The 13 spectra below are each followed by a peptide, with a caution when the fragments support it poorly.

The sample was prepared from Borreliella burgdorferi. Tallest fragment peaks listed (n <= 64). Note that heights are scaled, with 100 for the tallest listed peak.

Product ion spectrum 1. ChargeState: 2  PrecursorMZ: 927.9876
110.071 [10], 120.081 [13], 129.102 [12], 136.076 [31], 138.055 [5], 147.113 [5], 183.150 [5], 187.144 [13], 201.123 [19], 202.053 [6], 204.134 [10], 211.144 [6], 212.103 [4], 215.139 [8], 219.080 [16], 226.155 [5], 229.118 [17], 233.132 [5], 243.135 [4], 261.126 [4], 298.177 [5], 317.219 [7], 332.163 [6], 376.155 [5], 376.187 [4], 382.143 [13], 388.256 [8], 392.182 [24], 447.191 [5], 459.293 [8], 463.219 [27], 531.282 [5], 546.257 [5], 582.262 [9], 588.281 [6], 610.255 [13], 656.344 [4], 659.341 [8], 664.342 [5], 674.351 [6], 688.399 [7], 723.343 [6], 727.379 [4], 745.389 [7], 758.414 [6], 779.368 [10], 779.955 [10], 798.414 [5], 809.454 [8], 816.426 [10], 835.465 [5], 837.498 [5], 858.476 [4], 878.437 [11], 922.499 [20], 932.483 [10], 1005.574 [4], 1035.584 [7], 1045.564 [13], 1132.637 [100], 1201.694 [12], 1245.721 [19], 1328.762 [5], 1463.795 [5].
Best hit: DLYAM(+15.99)LPISFTQAALGK
Assignment confidence: secure
Ion assignments: y1+ +K = 147.113, y2+ +G = 204.134, y3+ +L = 317.219, y4+ +A = 388.256, y5+ +A = 459.293, y7+ +TQ = 688.399, y8+ +F = 835.465, y9+ +S = 922.499, y10+ +I = 1035.584, y11+ +P = 1132.637, y12+ +L = 1245.721, y14+ +AM(+15.99) = 1463.795, b2+ +DL = 229.118, b3+ +Y = 392.182, b4+ +A = 463.219, b5+ +M(+15.99) = 610.255, b6+ +L = 723.343, y1-H2O+ = 129.102, y13-CH4SO+ = 1328.762, b5-CH4SO+ = 546.257, b6-CH4SO+ = 659.341, a2+ = 201.123, a5+ = 582.262, int LP-CO = 183.150, int LP = 211.144, int AM(+15.99) = 219.080, int M(+15.99)L-CO = 233.132, int M(+15.99)L = 261.126, int PIS = 298.177, int AM(+15.99)L = 332.163, int YAM(+15.99) = 382.143, int PISFTQ = 674.351, imm(F) = 120.081, imm(Y) = 136.076

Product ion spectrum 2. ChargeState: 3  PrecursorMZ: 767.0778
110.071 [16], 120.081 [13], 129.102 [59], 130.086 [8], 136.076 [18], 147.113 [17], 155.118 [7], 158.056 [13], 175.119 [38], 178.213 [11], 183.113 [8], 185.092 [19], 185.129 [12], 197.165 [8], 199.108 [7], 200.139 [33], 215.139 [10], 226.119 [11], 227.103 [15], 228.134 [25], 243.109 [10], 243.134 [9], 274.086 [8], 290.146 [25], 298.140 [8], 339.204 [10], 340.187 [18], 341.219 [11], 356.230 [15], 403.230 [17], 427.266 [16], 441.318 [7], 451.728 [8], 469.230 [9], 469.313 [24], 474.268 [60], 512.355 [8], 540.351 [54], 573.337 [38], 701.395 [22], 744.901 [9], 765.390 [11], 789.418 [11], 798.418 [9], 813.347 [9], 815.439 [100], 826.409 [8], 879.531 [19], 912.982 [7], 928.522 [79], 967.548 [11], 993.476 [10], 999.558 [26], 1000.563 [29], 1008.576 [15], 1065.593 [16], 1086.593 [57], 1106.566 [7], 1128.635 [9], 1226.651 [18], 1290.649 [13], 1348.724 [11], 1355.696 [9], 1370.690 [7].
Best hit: KNIIAPELEGM(+15.99)SALNQVAIDR isolated at M+1
Assignment confidence: secure
Ion assignments: y1+ +R = 175.119, y2+ +D = 290.146, y3+ +I = 403.230, y4+ +A = 474.268, y5+ +V = 573.337, y6+ +Q = 701.395, y7+ +N = 815.439, y8+ +L = 928.522, y9+ +A = 999.558, y10+ +S = 1086.593, y12+ +GM(+15.99) = 1290.649, b3+ +KNI = 356.230, b4+ +I = 469.313, b5+ +A = 540.351, b8+ +PEL = 879.531, b9+ +E = 1008.576, b10+ +G = 1065.593, b13+ +M(+15.99)SA = 1370.690, b17++ = 912.982, y7-NH3+ = 798.418, y12-CH4SO+ = 1226.651, y13-CH4SO+ = 1355.696, b2-NH3+ = 226.119, b3-NH3+ = 339.204, a4+ = 441.318, a5+ = 512.355, int IA = 185.129, int PE-CO = 199.108, int NI-CO = 200.139, int EL-CO = 215.139, int PE = 227.103, int NI = 228.134, int NQ = 243.109, int EL = 243.134, int APE = 298.140, int PEL = 340.187, int NII = 341.219, int PELE = 469.230, y9+ isotope = 1000.563

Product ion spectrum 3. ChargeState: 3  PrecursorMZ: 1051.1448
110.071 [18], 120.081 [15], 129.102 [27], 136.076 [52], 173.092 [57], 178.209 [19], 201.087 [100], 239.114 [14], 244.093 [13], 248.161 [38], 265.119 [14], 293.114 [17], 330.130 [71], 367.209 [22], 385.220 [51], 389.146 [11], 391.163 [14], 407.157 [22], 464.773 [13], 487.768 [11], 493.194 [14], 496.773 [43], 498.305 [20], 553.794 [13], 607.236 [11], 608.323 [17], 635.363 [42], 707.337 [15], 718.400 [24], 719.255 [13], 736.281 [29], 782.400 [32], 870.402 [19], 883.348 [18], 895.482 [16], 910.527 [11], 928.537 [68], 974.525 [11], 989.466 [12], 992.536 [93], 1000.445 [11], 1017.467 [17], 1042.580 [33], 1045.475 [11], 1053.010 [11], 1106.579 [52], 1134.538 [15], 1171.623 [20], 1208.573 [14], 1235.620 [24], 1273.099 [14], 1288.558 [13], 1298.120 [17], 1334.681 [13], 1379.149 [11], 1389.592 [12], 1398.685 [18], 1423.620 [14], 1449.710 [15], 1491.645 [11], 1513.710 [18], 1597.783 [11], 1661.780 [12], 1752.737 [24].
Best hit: AEEYNEFYKNTTFDYENPLM(+15.99)HIHTK isolated at M+1
Assignment confidence: secure
Ion assignments: y2+ +TK = 248.161, y3+ +H = 385.220, y4+ +I = 498.305, y5+ +H = 635.363, y6+ +M(+15.99) = 782.400, y7+ +L = 895.482, y8+ +P = 992.536, y8++ = 496.773, y9+ +N = 1106.579, y9++ = 553.794, y10+ +E = 1235.620, y11+ +Y = 1398.685, y12+ +D = 1513.710, y17++ = 1053.010, y18++ +Y = 1134.538, b2+ +AE = 201.087, b3+ +E = 330.130, b4+ +Y = 493.194, b5+ +N = 607.236, b6+ +E = 736.281, b7+ +F = 883.348, b10+ +YKN = 1288.558, b11+ +T = 1389.592, b14+ +TFD = 1752.737, y1-H2O+ = 129.102, y3-H2O+ = 367.209, y6-CH4SO+ = 718.400, y8-CH4SO+ = 928.537, y8-H2O+ = 974.525, y8-CH4SO++ = 464.773, y8-H2O++ = 487.768, y9-CH4SO+ = 1042.580, y10-CH4SO+ = 1171.623, y11-CH4SO+ = 1334.681, y12-CH4SO+ = 1449.710, b6-NH3+ = 719.255, a2+ = 173.092, int HT = 239.114, int NE = 244.093, int EY-CO = 265.119, int EY = 293.114, int EYN-H2O = 389.146, int NEF = 391.163, int EYN = 407.157, int PLM(+15.99)HI = 608.323, imm(H) = 110.071, imm(F) = 120.081, imm(Y) = 136.076

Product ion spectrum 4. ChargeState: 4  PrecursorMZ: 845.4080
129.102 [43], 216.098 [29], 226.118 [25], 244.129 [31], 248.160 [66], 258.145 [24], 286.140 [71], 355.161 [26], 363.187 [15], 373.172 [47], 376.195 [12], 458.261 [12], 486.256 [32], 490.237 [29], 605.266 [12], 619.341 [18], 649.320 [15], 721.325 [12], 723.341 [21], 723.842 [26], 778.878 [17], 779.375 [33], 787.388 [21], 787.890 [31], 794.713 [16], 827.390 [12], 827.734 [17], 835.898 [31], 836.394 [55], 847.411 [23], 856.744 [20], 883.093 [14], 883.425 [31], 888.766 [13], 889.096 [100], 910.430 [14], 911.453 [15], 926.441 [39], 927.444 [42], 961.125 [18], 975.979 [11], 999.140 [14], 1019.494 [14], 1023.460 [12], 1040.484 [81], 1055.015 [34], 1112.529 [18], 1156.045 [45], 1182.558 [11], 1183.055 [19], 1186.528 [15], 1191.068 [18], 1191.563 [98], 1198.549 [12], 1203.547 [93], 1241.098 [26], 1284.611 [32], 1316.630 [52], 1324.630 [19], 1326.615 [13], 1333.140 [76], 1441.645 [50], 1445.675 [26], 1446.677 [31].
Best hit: DGIVNTNPSVASDASEKHTNRQPQQVN(+0.98)NNSR
Assignment confidence: favoured
Other candidates: DGIVNTNPSVASDASEKHTNRQPQQVNN(+0.98)NSR, outside chance
The peaks do not settle the modification site.
Ion assignments for the first candidate: y3+ +NSR = 376.195, y4+ +N = 490.237, y5+ +N(+0.98) = 605.266, y13++ = 778.878, y14++ +H = 847.411, y15++ +K = 911.453, y16++ +E = 975.979, y18++ +AS = 1055.015, y19++ +D = 1112.529, y20++ +S = 1156.045, y21++ +A = 1191.563, y21+++ = 794.713, y22++ +V = 1241.098, y22+++ = 827.734, y23++ +S = 1284.611, y23+++ = 856.744, y24++ +P = 1333.140, y24+++ = 889.096, b3+ +DGI = 286.140, y9-NH3+ = 1040.484, y21-H2O++ = 1182.558, y21-NH3++ = 1183.055, a3+ = 258.145, int NT = 216.098, int QP = 226.118, int VASD = 373.172

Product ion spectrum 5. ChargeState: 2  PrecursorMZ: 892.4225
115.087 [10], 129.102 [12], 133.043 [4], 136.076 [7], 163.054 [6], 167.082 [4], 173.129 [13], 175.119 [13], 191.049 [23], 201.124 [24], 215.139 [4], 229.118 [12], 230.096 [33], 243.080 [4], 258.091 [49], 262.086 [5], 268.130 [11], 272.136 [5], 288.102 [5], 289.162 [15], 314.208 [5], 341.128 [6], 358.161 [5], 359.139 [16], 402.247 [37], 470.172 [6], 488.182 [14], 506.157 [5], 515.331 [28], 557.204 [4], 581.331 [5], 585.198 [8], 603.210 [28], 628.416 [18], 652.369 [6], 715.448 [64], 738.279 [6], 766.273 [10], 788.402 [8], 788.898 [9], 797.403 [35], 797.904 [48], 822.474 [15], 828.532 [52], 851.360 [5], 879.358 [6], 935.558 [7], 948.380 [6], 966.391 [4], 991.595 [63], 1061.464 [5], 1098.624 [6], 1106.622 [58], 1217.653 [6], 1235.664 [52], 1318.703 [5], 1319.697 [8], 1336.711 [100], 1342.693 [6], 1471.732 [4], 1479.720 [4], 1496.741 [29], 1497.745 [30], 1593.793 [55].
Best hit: (+42.01)-M(+15.99)PC(+57.02)TEDYLSLILNR isolated at M+1
Assignment confidence: secure
Ion assignments: y1+ +R = 175.119, y2+ +N = 289.162, y3+ +L = 402.247, y4+ +I = 515.331, y5+ +L = 628.416, y6+ +S = 715.448, y7+ +L = 828.532, y8+ +Y = 991.595, y9+ +D = 1106.622, y10+ +E = 1235.664, y11+ +T = 1336.711, y12+ +C(+57.02) = 1496.741, y13+ +P = 1593.793, y13++ = 797.403, y2-NH3+ = 272.136, y10-H2O+ = 1217.653, y11-H2O+ = 1318.703, y11-NH3+ = 1319.697, y12-NH3+ = 1479.720, y13-H2O++ = 788.402, int LS-CO = 173.129, int LS = 201.124, int PC(+57.02)-CO = 230.096, int PC(+57.02) = 258.091, int C(+57.02)T = 262.086, int LSL = 314.208, int PC(+57.02)T-H2O = 341.128, int PC(+57.02)T = 359.139, int PC(+57.02)TE = 488.182, int C(+57.02)TED = 506.157, int PC(+57.02)TED = 603.210, int PC(+57.02)TEDY = 766.273, imm(C(cam)) = 133.043, imm(Y) = 136.076, y13-H2O++ isotope = 788.898, y13++ isotope = 797.904, y12+ isotope = 1497.745

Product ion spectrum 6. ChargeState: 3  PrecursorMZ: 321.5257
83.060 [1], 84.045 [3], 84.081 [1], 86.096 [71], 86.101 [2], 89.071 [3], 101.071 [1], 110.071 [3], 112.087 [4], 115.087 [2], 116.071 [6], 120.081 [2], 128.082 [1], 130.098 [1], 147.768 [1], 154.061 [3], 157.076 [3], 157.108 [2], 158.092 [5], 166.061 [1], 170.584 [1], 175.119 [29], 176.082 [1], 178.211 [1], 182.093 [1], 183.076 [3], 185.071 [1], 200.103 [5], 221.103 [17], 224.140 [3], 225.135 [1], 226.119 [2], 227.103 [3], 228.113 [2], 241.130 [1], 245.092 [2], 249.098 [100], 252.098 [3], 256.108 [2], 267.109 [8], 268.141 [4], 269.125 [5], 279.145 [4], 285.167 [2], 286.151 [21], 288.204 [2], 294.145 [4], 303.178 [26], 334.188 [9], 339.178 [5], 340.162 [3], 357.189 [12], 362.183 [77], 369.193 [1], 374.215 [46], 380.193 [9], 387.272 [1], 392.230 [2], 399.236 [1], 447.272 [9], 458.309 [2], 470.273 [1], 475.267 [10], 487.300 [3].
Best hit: (-18.01)-EHLLLAQR isolated at M+1
Assignment confidence: secure
Ion assignments: y1+ +R = 175.119, y2+ +Q = 303.178, y3+ +A = 374.215, y4+ +L = 487.300, b2+ +(-18.01)-EH = 249.098, b3+ +L = 362.183, b4+ +L = 475.267, y1-H2O+ = 157.108, y1-NH3+ = 158.092, y2-H2O+ = 285.167, y2-NH3+ = 286.151, y3-NH3+ = 357.189, y4-NH3+ = 470.273, a1+ = 84.045, a2+ = 221.103, a3+ = 334.188, a4+ = 447.272, int AQ = 200.103, imm(L/I) = 86.096, imm(Q) = 101.071, imm(H) = 110.071, imm(R-NH3) = 112.087

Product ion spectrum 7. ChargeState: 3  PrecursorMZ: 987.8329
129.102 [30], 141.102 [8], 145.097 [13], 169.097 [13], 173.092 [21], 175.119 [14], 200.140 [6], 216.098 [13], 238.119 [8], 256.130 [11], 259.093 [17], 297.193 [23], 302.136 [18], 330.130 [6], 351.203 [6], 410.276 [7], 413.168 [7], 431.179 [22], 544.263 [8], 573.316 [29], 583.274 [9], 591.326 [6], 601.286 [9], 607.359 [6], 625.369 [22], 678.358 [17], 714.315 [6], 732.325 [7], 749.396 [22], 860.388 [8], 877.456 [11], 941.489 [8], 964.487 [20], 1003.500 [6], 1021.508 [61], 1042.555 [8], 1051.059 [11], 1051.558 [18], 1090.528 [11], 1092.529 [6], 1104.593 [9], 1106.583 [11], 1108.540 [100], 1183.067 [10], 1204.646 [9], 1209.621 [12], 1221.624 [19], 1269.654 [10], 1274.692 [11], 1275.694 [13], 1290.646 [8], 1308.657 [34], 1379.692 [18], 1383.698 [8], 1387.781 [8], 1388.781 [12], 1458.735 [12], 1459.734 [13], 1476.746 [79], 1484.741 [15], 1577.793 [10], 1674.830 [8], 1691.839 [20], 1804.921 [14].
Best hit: TAEELGMQPAKINTPASLSGSQASW(+15.99)TLR isolated at M+1
Assignment confidence: secure
Ion assignments: y1+ +R = 175.119, y4+ +W(+15.99)TL = 591.326, y5+ +S = 678.358, y6+ +A = 749.396, y7+ +Q = 877.456, y8+ +S = 964.487, y9+ +G = 1021.508, y10+ +S = 1108.540, y11+ +L = 1221.624, y12+ +S = 1308.657, y13+ +A = 1379.692, y14+ +P = 1476.746, y15+ +T = 1577.793, y16+ +N = 1691.839, y17+ +I = 1804.921, y20++ +PAK = 1051.059, b2+ +TA = 173.092, b3+ +E = 302.136, b4+ +E = 431.179, b5+ +L = 544.263, b6+ +G = 601.286, b7+ +M = 732.325, b8+ +Q = 860.388, b12+ = 1269.654, b13+ +N = 1383.698, b14+ +T = 1484.741, y4-H2O+ = 573.316, y9-H2O+ = 1003.500, y10-H2O+ = 1090.528, y12-H2O+ = 1290.646, y14-H2O+ = 1458.735, b4-H2O+ = 413.168, b6-H2O+ = 583.274, b7-H2O+ = 714.315, a2+ = 145.097, int PA-CO = 141.102, int PA = 169.097, int AK = 200.140, int NT = 216.098, int PAS-H2O = 238.119, int PAS = 256.130, int EE = 259.093, int PAK = 297.193, int AEE = 330.130, int PAKI = 410.276, int PAKINT = 625.369, y20++ isotope = 1051.558, y14-H2O+ isotope = 1459.734

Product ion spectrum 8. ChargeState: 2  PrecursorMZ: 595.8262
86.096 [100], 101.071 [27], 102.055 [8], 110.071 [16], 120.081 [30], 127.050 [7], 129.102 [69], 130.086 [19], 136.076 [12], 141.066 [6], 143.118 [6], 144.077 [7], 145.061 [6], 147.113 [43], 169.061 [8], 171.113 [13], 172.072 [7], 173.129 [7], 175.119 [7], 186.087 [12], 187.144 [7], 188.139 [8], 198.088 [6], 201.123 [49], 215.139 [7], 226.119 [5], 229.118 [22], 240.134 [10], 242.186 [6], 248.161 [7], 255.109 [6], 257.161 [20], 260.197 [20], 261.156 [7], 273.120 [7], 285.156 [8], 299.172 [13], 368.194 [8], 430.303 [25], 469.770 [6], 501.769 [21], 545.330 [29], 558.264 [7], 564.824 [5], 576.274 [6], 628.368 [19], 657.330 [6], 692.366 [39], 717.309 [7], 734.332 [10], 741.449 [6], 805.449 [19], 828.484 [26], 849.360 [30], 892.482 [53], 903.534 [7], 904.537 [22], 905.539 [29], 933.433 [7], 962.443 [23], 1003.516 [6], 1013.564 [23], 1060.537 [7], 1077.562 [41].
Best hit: IGQSIM(+15.99)N(+0.98)GIIK
Assignment confidence: secure
Ion assignments: y1+ +K = 147.113, y2+ +I = 260.197, y4+ +GI = 430.303, y5+ +N(+0.98) = 545.330, y6+ +M(+15.99) = 692.366, y7+ +I = 805.449, y8+ +S = 892.482, y10+ +GQ = 1077.562, b2+ +IG = 171.113, b3+ +Q = 299.172, y1-H2O+ = 129.102, y1-NH3+ = 130.086, y2-H2O+ = 242.186, y6-CH4SO+ = 628.368, y7-CH4SO+ = 741.449, y8-CH4SO+ = 828.484, y9-NH3+ = 1003.516, y9-H2O++ = 501.769, y10-CH4SO+ = 1013.564, y10-NH3+ = 1060.537, b4-H2O+ = 368.194, a2+ = 143.118, int SI-CO = 173.129, int GQ = 186.087, int SI = 201.123, int GQS-H2O = 255.109, int GQS = 273.120, imm(L/I) = 86.096, imm(Q) = 101.071

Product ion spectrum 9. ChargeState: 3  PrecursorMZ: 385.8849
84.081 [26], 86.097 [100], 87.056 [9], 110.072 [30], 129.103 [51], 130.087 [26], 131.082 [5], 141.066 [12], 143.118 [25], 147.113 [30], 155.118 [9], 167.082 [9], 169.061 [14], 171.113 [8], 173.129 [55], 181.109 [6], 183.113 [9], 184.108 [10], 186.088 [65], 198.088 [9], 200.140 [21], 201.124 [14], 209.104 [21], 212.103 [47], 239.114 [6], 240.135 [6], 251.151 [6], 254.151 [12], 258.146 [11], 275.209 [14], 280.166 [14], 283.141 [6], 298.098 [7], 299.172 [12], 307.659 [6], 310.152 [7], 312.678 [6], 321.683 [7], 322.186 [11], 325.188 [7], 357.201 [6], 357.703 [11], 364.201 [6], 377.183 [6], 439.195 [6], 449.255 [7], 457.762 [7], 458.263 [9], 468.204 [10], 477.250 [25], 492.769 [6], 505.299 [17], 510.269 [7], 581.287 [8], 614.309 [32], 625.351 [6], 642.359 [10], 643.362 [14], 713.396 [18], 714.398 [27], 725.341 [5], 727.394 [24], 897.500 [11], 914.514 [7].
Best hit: VASGLLHC(+57.02)GIK isolated at M+1
Assignment confidence: secure
Ion assignments: y1+ +K = 147.113, y4+ +C(+57.02)GI = 477.250, y5+ +H = 614.309, y5++ = 307.659, y6+ +L = 727.394, y6++ = 364.201, y8+ +GL = 897.500, y8++ = 449.255, y9++ +S = 492.769, b2+ +VA = 171.113, b3+ +S = 258.146, y1-H2O+ = 129.103, y1-NH3+ = 130.087, b3-H2O+ = 240.135, a2+ = 143.118, int LHC(+57.02)G = 468.204, imm(K-NH3) = 84.081, imm(L/I) = 86.097, imm(H) = 110.072

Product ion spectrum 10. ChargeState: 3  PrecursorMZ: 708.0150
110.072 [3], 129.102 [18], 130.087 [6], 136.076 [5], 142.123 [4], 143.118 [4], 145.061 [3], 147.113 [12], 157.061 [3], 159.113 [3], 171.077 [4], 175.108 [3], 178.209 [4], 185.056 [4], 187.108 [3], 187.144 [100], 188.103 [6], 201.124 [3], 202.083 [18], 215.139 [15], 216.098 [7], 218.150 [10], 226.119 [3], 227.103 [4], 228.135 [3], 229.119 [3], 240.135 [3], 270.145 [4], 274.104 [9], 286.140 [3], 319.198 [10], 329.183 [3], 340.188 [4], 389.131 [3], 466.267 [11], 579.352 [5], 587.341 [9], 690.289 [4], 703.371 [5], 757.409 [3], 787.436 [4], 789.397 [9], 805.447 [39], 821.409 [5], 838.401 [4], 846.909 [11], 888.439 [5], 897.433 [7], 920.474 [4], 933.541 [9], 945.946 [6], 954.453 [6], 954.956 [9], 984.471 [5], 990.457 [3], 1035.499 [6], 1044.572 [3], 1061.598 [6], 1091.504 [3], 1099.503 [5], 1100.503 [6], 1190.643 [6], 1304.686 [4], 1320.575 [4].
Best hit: TINTN(+0.98)GDTNEQKPEIFTAK
Assignment confidence: secure
Ion assignments: y1+ +K = 147.113, y2+ +A = 218.150, y3+ +T = 319.198, y4+ +F = 466.267, y5+ +I = 579.352, y7+ +PE = 805.447, y8+ +K = 933.541, y9+ +Q = 1061.598, y10+ +E = 1190.643, y11+ +N = 1304.686, y12++ +T = 703.371, y14++ +GD = 789.397, y15++ +N(+0.98) = 846.909, y16++ +T = 897.433, y17++ +N = 954.453, b2+ +TI = 215.139, b3+ +N = 329.183, y1-H2O+ = 129.102, y1-NH3+ = 130.087, y2-NH3+ = 201.124, y7-H2O+ = 787.436, y9-NH3+ = 1044.572, y15-NH3++ = 838.401, y17-NH3++ = 945.946, a2+ = 187.144, int NT-CO = 188.103, int NT = 216.098, int PE = 227.103, int IN = 228.135, int TN(+0.98)G = 274.104, int PEI = 340.188, int TN(+0.98)GD = 389.131, y17++ isotope = 954.956

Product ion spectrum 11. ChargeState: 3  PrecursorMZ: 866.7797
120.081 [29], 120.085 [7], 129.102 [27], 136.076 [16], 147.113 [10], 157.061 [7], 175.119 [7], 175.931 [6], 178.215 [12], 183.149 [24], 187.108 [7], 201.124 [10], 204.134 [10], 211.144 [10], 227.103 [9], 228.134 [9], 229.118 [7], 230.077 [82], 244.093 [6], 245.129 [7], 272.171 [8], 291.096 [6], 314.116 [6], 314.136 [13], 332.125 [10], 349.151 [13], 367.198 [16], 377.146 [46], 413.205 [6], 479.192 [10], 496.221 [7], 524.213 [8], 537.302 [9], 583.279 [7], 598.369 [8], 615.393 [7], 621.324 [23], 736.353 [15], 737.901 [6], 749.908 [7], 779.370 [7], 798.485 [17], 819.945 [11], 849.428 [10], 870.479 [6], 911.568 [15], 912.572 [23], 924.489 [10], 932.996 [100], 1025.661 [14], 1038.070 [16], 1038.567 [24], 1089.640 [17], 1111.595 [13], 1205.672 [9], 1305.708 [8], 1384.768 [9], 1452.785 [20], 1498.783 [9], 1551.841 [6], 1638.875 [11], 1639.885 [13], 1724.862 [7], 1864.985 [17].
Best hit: NN(+0.98)FFPIPESVFTDSRPLVGIYGK
Assignment confidence: uncertain
Other candidates: N(+0.98)NFFPIPESVFTDSRPLVGIYGK, uncertain
The peaks do not settle the modification site.
Ion assignments for the first candidate: y1+ +K = 147.113, y2+ +G = 204.134, y3+ +Y = 367.198, y5+ +GI = 537.302, y10+ = 1089.640, y12+ +TD = 1305.708, y13+ +F = 1452.785, y14+ +V = 1551.841, y15+ +S = 1638.875, y15++ = 819.945, y17+ +PE = 1864.985, y17++ = 932.996, y19++ +PI = 1038.070, y20++ +F = 1111.595, b2+ +NN(+0.98) = 230.077, b3+ +F = 377.146, b4+ +F = 524.213, y1-H2O+ = 129.102, y2-NH3+ = 187.108, y17-NH3++ = 924.489, a3+ = 349.151, a4+ = 496.221, int PI-CO = 183.149, int PI = 211.144, int PE = 227.103, int FP = 245.129, int PES = 314.136, int PESV = 413.205, imm(F) = 120.081, imm(Y) = 136.076, y19++ isotope = 1038.567, y15+ isotope = 1639.885

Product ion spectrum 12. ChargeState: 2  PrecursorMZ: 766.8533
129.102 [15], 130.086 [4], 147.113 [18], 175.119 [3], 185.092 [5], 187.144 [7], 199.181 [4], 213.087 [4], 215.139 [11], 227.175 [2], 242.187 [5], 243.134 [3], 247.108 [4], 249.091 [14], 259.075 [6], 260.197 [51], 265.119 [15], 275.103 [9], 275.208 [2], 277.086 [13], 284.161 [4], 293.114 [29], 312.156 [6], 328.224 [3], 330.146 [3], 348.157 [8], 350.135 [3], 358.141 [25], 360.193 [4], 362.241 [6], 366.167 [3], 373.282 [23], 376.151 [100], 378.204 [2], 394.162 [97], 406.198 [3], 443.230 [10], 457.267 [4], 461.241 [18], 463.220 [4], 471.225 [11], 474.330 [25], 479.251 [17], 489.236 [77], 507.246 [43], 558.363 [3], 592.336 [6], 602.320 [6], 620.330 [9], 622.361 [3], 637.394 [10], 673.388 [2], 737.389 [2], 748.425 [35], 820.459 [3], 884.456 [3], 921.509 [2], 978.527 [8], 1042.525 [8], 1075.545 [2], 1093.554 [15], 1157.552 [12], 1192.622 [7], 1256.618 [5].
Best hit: M(+15.99)EVDGTFDM(+15.99)ISKK
Assignment confidence: secure
Ion assignments: y1+ +K = 147.113, y2+ +K = 275.208, y3+ +S = 362.241, y5+ +M(+15.99)I = 622.361, y6+ +D = 737.389, y7+ +F = 884.456, y9+ +GT = 1042.525, y10+ +D = 1157.552, y11+ +V = 1256.618, b2+ +M(+15.99)E = 277.086, b3+ +V = 376.151, y1-H2O+ = 129.102, y1-NH3+ = 130.086, y5-CH4SO+ = 558.363, y6-CH4SO+ = 673.388, y6-H2O++ = 360.193, y7-CH4SO+ = 820.459, y8-CH4SO+ = 921.509, y9-CH4SO+ = 978.527, y10-CH4SO+ = 1093.554, y11-CH4SO+ = 1192.622, b2-CH4SO+ = 213.087, b2-H2O+ = 259.075, b3-CH4SO+ = 312.156, b3-H2O+ = 358.141, a2+ = 249.091, a3+ = 348.157

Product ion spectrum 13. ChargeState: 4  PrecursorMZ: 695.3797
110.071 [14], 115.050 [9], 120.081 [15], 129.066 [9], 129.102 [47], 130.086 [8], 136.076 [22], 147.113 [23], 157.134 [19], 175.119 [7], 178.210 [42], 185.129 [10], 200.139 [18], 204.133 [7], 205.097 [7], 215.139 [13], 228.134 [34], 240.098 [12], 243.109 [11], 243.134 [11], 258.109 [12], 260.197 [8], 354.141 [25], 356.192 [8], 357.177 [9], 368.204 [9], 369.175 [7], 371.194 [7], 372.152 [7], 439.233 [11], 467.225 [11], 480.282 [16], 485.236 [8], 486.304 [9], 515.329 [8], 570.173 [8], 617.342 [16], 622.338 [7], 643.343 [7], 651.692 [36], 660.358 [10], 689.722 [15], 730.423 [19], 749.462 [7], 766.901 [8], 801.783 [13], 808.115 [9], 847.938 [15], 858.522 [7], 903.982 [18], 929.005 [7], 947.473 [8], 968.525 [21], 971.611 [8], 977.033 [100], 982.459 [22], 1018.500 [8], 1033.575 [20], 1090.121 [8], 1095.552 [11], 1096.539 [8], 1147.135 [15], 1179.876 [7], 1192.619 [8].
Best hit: no peptide assigned